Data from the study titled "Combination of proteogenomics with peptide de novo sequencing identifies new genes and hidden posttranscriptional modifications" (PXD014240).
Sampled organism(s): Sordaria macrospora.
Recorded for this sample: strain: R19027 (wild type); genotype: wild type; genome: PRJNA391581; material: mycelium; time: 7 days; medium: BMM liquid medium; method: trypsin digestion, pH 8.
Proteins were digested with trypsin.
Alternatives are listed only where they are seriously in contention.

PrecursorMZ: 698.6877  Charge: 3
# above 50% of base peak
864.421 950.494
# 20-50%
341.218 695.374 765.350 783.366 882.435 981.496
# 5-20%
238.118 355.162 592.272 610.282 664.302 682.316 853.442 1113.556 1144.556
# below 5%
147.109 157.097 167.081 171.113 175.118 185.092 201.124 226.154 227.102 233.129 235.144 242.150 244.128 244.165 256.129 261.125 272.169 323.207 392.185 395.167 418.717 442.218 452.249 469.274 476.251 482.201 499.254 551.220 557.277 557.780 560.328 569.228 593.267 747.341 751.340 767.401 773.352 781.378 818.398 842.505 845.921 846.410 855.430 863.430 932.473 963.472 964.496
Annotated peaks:
* 175.12 = y1
* 1113.56 = y10
* 557.28 = y10(2+)
* 863.43 = y16(2+)
* 963.47 = y18(2+)
* 981.50 = b10
* 751.34 = b8-18
Candidates, best first:
- APEAPSTDVLTPQSAPTQQR 0.60
Precursor neutral mass: 2093.041 Da